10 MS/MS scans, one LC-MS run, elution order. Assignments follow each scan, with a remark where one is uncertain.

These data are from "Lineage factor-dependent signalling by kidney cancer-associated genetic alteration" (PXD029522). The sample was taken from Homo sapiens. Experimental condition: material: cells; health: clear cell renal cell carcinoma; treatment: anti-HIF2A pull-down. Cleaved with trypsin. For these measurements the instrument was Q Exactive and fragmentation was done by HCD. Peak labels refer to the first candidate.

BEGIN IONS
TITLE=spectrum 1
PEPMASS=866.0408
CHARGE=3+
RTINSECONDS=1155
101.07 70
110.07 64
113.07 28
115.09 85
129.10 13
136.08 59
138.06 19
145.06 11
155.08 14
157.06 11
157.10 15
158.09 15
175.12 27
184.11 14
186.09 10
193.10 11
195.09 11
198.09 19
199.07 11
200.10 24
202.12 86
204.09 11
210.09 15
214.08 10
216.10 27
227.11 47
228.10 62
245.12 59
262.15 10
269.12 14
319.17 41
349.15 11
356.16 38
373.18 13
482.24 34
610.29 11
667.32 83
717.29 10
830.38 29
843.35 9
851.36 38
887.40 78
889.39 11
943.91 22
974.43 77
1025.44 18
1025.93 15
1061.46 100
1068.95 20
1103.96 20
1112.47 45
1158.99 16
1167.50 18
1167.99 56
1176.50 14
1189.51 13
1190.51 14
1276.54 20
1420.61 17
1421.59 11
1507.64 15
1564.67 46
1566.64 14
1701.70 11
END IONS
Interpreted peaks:
| m/z | ion |
|---|---|
| 175.12 | y1 |
| 262.15 | y2 |
| 319.17 | y3 |
| 482.24 | y4 |
| 610.29 | y5 |
| 667.32 | y6 |
| 830.38 | y7 |
| 887.40 | y8 |
| 974.43 | y9 |
| 1061.46 | y10 |
| 1189.51 | y11 |
| 1276.54 | y12 |
| 1420.61 | y14 |
| 1507.64 | y15 |
| 1564.67 | y16 |
| 1701.70 | y17 |
| 851.36 | y17++ |
| 943.91 | y19++ |
| 1025.44 | y20++ |
| 1068.95 | y21++ |
| 1112.47 | y22++ |
| 245.12 | b2 |
| 373.18 | b3 |
| 1176.50 | b11 |
| 1167.99 | b23++ |
| 158.09 | y1-NH3 |
| 1103.96 | y22-NH3++ |
| 1167.50 | y23-H2O++ |
| 227.11 | b2-H2O |
| 228.10 | b2-NH3 |
| 356.16 | b3-NH3 |
| 1158.99 | b23-H2O++ |
| 145.06 | int GS |
| 186.09 | int GQ |
| 195.09 | int HG |
| 198.09 | int QS-H2O |
| 216.10 | int QS |
| 349.15 | int YGQ |
| 101.07 | Imm-Q |
| 110.07 | Imm-H |
| 136.08 | Imm-Y |
| 1190.51 | y11 13C |
Candidates:
1. SR(cit)QSSYGQHGSGSSQSSGYGQYGSR 0.90
Explained intensity: 76%

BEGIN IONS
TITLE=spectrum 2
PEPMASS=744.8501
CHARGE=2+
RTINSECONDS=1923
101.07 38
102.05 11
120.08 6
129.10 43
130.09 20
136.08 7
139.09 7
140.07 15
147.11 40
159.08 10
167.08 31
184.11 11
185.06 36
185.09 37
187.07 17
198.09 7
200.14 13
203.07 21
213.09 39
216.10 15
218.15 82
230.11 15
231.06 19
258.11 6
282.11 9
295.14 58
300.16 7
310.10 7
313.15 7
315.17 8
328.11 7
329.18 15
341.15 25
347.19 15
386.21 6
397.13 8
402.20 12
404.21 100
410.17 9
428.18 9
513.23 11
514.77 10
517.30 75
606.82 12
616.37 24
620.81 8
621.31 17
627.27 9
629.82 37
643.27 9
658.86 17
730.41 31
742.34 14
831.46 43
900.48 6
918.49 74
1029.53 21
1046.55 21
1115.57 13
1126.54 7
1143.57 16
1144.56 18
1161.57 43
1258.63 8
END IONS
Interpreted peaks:
| m/z | ion |
|---|---|
| 147.11 | y1 |
| 218.15 | y2 |
| 347.19 | y3 |
| 404.21 | y4 |
| 517.30 | y5 |
| 616.37 | y6 |
| 730.41 | y7 |
| 831.46 | y8 |
| 918.49 | y9 |
| 1046.55 | y10 |
| 1161.57 | y11 |
| 1258.63 | y12 |
| 629.82 | y12++ |
| 231.06 | b2 |
| 328.11 | b3 |
| 129.10 | y1-H2O |
| 130.09 | y1-NH3 |
| 200.14 | y2-H2O |
| 329.18 | y3-H2O |
| 386.21 | y4-H2O |
| 900.48 | y9-H2O |
| 1029.53 | y10-NH3 |
| 514.77 | y10-H2O++ |
| 1143.57 | y11-H2O |
| 620.81 | y12-H2O++ |
| 621.31 | y12-NH3++ |
| 310.10 | b3-H2O |
| 203.07 | a2 |
| 159.08 | int GE-CO |
| 185.09 | int DP-CO |
| 187.07 | int GE |
| 198.09 | int QS-H2O |
| 213.09 | int DP |
| 216.10 | int QS |
| 258.11 | int GEA |
| 300.16 | int LGE |
| 315.17 | int TNV |
| 341.15 | int PS(fo)Q |
| 402.20 | int STNV |
| 428.18 | int PS(fo)QS |
| 643.27 | int PS(fo)QSTN |
| 101.07 | Imm-Q |
| 102.05 | Imm-E |
Candidates:
1. DDPS(fo)QSTNVLGEAK 0.90
Explained intensity: 77%

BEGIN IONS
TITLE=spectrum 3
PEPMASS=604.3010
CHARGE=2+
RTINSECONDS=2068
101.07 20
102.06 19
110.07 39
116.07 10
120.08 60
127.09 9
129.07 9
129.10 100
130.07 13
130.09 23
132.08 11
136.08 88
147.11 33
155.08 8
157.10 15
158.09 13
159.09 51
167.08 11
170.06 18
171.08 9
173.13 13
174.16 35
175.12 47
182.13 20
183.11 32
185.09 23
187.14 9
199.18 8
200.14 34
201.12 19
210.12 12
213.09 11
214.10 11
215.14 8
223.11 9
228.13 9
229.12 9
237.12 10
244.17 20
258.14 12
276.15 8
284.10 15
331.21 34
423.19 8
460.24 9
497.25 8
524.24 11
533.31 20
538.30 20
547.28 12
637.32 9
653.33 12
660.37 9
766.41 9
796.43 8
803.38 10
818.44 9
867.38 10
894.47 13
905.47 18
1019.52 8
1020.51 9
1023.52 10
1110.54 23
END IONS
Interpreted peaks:
| m/z | ion |
|---|---|
| 175.12 | y1 |
| 538.30 | y4 |
| 653.33 | y5 |
| 766.41 | y6 |
| 894.47 | y7 |
| 1023.52 | y8 |
| 1110.54 | y9 |
| 185.09 | b2 |
| 158.09 | y1-NH3 |
| 167.08 | b2-H2O |
| 157.10 | a2 |
| 101.07 | Imm-Q |
| 102.06 | Imm-E |
| 136.08 | Imm-Y |
Candidates:
1. PSEQLDYLSR 0.99
Explained intensity: 27%

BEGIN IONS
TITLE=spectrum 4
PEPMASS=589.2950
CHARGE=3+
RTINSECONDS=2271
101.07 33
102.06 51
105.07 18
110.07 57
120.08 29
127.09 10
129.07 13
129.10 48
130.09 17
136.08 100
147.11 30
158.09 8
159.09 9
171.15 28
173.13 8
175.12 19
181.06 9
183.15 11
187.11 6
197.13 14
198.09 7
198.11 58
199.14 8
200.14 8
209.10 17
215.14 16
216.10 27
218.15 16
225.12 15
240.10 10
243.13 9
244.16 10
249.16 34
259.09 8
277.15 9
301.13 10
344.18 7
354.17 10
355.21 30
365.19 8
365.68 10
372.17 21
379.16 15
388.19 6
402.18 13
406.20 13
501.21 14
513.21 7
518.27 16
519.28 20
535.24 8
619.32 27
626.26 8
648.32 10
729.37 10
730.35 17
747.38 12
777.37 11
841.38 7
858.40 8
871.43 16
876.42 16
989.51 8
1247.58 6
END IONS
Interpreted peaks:
| m/z | ion |
|---|---|
| 147.11 | y1 |
| 218.15 | y2 |
| 355.21 | y3 |
| 518.27 | y4 |
| 619.32 | y5 |
| 747.38 | y6 |
| 876.42 | y7 |
| 989.51 | y8 |
| 1247.58 | y10 |
| 277.15 | b2 |
| 519.28 | b3 |
| 648.32 | b4 |
| 777.37 | b5 |
| 129.10 | y1-H2O |
| 130.09 | y1-NH3 |
| 200.14 | y2-H2O |
| 729.37 | y6-H2O |
| 730.35 | y6-NH3 |
| 365.19 | y6-H2O++ |
| 365.68 | y6-NH3++ |
| 858.40 | y7-H2O |
| 249.16 | a2 |
| 209.10 | int HA |
| 215.14 | int EL-CO |
| 225.12 | int EL-H2O |
| 243.13 | int EL |
| 259.09 | int EE |
| 301.13 | int YH |
| 344.18 | int K(glut)E-CO |
| 354.17 | int K(glut)E-H2O |
| 372.17 | int K(glut)E |
| 402.18 | int TYH |
| 406.20 | int YK(glut) |
| 535.24 | int YK(glut)E |
| 101.07 | Imm-Q |
| 102.06 | Imm-E |
| 110.07 | Imm-H |
| 136.08 | Imm-Y |
Candidates:
1. LYK(glut)EELEQTYHAK 0.90
Explained intensity: 67%

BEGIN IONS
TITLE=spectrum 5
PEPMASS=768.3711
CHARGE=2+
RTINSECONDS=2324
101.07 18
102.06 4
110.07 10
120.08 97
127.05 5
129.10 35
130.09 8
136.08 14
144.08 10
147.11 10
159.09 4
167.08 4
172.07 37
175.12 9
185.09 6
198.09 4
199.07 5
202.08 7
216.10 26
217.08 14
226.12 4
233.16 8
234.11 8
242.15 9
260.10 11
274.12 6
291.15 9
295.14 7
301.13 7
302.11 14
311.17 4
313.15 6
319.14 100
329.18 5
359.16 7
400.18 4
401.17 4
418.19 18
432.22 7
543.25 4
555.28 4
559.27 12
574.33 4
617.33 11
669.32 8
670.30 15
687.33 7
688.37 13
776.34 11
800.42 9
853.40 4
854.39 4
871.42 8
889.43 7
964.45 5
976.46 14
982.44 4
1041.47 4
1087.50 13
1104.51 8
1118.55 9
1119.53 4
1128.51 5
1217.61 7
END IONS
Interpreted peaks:
| m/z | ion |
|---|---|
| 234.11 | y2 |
| 418.19 | y4 |
| 776.34 | y7 |
| 889.43 | y8 |
| 976.46 | y9 |
| 1104.51 | y10 |
| 172.07 | b2 |
| 319.14 | b3 |
| 432.22 | b4 |
| 1118.55 | b10 |
| 216.10 | y2-H2O |
| 217.08 | y2-NH3 |
| 400.18 | y4-H2O |
| 401.17 | y4-NH3 |
| 871.42 | y8-H2O |
| 1087.50 | y10-NH3 |
| 301.13 | b3-H2O |
| 302.11 | b3-NH3 |
| 144.08 | a2 |
| 291.15 | a3 |
| 167.08 | int PS-H2O |
| 185.09 | int PS |
| 242.15 | int IQ |
| 295.14 | int PSQ-H2O |
| 311.17 | int IQS-H2O |
| 313.15 | int PSQ |
| 329.18 | int IQS |
| 359.16 | int KDD |
| 101.07 | Imm-Q |
| 120.08 | Imm-F |
Candidates:
1. NGFIQSLKDDPSQS 0.99
Explained intensity: 65%
Peptide ends: one end was not made by the enzyme

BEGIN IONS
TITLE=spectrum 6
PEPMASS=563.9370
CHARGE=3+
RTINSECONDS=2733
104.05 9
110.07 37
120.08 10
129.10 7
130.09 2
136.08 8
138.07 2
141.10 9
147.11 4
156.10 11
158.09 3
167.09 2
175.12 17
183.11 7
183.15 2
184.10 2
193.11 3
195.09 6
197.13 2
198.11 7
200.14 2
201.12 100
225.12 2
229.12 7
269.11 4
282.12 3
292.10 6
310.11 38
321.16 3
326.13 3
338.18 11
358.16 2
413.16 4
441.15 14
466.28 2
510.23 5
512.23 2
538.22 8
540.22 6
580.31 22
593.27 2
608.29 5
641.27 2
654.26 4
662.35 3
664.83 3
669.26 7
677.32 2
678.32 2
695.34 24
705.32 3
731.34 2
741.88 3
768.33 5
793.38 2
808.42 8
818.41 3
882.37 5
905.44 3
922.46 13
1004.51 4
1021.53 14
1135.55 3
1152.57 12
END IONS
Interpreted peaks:
| m/z | ion |
|---|---|
| 175.12 | y1 |
| 338.18 | y2 |
| 580.31 | y3 |
| 695.34 | y4 |
| 808.42 | y5 |
| 922.46 | y6 |
| 1021.53 | y7 |
| 1152.57 | y8 |
| 731.34 | y11++ |
| 229.12 | b2 |
| 538.22 | b5 |
| 669.26 | b6 |
| 768.33 | b7 |
| 882.37 | b8 |
| 158.09 | y1-NH3 |
| 321.16 | y2-NH3 |
| 677.32 | y4-H2O |
| 905.44 | y6-NH3 |
| 1004.51 | y7-NH3 |
| 1135.55 | y8-NH3 |
| 201.12 | a2 |
| 510.23 | a5 |
| 641.27 | a6 |
| 167.09 | int GH-CO |
| 195.09 | int GH |
| 269.11 | int HM |
| 310.11 | int DGH |
| 326.13 | int GHM |
| 358.16 | int DK(glut) |
| 441.15 | int DGHM |
| 104.05 | Imm-M |
| 110.07 | Imm-H |
| 136.08 | Imm-Y |
Candidates:
1. DIDGHMVNLDK(glut)YR 0.90
Explained intensity: 76%

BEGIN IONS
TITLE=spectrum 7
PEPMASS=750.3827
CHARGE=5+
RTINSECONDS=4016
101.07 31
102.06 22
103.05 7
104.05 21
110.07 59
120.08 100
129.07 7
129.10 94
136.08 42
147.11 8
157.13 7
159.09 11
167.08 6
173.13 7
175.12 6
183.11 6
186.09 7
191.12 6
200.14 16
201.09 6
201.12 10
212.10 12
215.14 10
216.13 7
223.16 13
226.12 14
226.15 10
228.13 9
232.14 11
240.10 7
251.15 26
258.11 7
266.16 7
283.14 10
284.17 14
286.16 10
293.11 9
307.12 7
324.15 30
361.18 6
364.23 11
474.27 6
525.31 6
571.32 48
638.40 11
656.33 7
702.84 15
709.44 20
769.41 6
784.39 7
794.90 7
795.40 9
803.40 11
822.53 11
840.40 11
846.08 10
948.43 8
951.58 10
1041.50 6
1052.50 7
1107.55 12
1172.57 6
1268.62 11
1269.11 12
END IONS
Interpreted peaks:
| m/z | ion |
|---|---|
| 147.11 | y1 |
| 284.17 | y2 |
| 525.31 | y4 |
| 638.40 | y5 |
| 709.44 | y6 |
| 822.53 | y7 |
| 951.58 | y8 |
| 324.15 | b2 |
| 702.84 | b13++ |
| 794.90 | b15++ |
| 1268.62 | b23++ |
| 846.08 | b23+++ |
| 129.10 | y1-H2O |
| 266.16 | y2-H2O |
| 101.07 | Imm-Q |
| 102.06 | Imm-E |
| 104.05 | Imm-M |
| 110.07 | Imm-H |
| 136.08 | Imm-Y |
| 159.09 | Imm-W |
| 795.40 | b15++ 13C |
Candidates:
1. WHSSARPPGDALELAYADRLEAEMQELAIQLHK isolated at M+2 0.85
2. none of these 0.15
Explained intensity: 46%

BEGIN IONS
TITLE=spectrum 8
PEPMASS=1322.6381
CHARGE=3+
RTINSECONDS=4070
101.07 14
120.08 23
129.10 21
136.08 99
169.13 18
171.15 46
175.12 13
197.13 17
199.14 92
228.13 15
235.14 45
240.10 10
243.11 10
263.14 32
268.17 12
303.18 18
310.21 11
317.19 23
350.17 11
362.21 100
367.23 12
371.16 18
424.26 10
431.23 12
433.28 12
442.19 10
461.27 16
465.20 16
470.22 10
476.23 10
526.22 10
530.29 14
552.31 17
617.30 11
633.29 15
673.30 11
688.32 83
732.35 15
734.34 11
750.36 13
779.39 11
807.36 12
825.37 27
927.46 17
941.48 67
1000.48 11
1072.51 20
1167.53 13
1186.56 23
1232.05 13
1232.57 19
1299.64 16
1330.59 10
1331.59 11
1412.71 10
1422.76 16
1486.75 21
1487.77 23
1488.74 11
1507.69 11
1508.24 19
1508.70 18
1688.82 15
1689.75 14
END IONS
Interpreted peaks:
| m/z | ion |
|---|---|
| 476.23 | y4 |
| 688.32 | y6 |
| 825.37 | y7 |
| 1167.53 | y10 |
| 1330.59 | y11 |
| 1232.05 | y21++ |
| 1507.69 | y26++ |
| 199.14 | b2 |
| 362.21 | b3 |
| 461.27 | b4 |
| 750.36 | b7 |
| 129.10 | y1-H2O |
| 807.36 | y7-H2O |
| 530.29 | b5-H2O |
| 732.35 | b7-H2O |
| 171.15 | a2 |
| 433.28 | a4 |
| 169.13 | int PV-CO |
| 197.13 | int PV |
| 228.13 | int LN |
| 235.14 | int VY-CO |
| 243.11 | int NQ |
| 263.14 | int VY |
| 310.21 | int PVL |
| 350.17 | int YVS |
| 424.26 | int PVLN |
| 442.19 | int PQSE |
| 465.20 | int YVSD |
| 552.31 | int PVLNQ |
| 101.07 | Imm-Q |
| 120.08 | Imm-F |
| 136.08 | Imm-Y |
| 1331.59 | y11 13C |
Candidates:
1. VVYVSDSVTPVLNQPQSEWFGSTLYDQVHPDDVDK isolated at M+2 0.85
2. none of these 0.15
Explained intensity: 63%

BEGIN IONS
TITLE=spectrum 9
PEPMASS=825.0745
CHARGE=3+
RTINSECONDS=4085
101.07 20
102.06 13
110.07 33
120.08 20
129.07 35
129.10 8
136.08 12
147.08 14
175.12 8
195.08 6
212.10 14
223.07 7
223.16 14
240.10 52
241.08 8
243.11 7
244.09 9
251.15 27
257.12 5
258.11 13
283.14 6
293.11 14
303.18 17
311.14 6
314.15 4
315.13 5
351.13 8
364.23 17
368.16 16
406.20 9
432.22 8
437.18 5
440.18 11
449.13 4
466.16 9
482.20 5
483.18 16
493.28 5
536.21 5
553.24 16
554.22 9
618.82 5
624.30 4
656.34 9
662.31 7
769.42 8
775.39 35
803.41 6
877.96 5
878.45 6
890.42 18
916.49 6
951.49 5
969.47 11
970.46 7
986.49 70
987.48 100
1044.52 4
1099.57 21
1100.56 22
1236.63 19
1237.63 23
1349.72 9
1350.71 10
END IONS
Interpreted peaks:
| m/z | ion |
|---|---|
| 175.12 | y1 |
| 303.18 | y2 |
| 432.22 | y3 |
| 662.31 | y5 |
| 775.39 | y6 |
| 890.42 | y7 |
| 987.48 | y8 |
| 1100.56 | y9 |
| 1237.63 | y10 |
| 1350.71 | y11 |
| 878.45 | y14++ |
| 1044.52 | y17++ |
| 258.11 | b2 |
| 969.47 | y8-H2O |
| 970.46 | y8-NH3 |
| 240.10 | b2-H2O |
| 241.08 | b2-NH3 |
| 368.16 | b3-H2O |
| 482.20 | b4-H2O |
| 483.18 | b4-NH3 |
| 553.24 | b5-H2O |
| 554.22 | b5-NH3 |
| 102.06 | a1 |
| 223.16 | int LH-CO |
| 243.11 | int QN |
| 251.15 | int LH |
| 257.12 | int QQ |
| 283.14 | int FY-CO |
| 293.11 | int YE |
| 311.14 | int FY |
| 314.15 | int QNA |
| 364.23 | int ILH |
| 406.20 | int YEI |
| 440.18 | int FYE |
| 493.28 | int EILH |
| 101.07 | Imm-Q |
| 110.07 | Imm-H |
| 120.08 | Imm-F |
| 136.08 | Imm-Y |
Candidates:
1. EQQNAFYEILHLPN(deam)LTEEQR 0.60
2. EQQNAFYEILHLPNLTEEQR isolated at M+1 0.25
3. EQQN(deam)AFYEILHLPNLTEEQR 0.10

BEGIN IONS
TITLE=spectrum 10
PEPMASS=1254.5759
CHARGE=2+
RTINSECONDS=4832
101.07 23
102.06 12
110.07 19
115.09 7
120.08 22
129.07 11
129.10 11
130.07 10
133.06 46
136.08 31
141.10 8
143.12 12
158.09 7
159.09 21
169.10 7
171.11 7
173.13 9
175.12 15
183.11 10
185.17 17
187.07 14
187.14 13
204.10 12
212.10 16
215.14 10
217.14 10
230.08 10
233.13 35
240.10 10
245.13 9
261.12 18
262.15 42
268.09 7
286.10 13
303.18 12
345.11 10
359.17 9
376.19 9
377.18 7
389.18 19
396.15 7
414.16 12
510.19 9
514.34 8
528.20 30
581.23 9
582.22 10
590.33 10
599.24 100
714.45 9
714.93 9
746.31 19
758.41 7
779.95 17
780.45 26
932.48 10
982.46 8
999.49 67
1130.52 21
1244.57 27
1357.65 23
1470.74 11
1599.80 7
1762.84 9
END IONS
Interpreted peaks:
| m/z | ion |
|---|---|
| 175.12 | y1 |
| 303.18 | y2 |
| 999.49 | y8 |
| 1130.52 | y9 |
| 1244.57 | y10 |
| 1357.65 | y11 |
| 1470.74 | y12 |
| 1762.84 | y14 |
| 286.10 | b2 |
| 414.16 | b3 |
| 528.20 | b4 |
| 599.24 | b5 |
| 746.31 | b6 |
| 158.09 | y1-NH3 |
| 982.46 | y8-NH3 |
| 268.09 | b2-H2O |
| 396.15 | b3-H2O |
| 510.19 | b4-H2O |
| 581.23 | b5-H2O |
| 582.22 | b5-NH3 |
| 212.10 | int PN |
| 101.07 | Imm-Q |
| 102.06 | Imm-E |
| 120.08 | Imm-F |
| 136.08 | Imm-Y |
Candidates:
1. (fo)-EQQNAFYEILNMPNLNEEQR 0.90
Explained intensity: 49%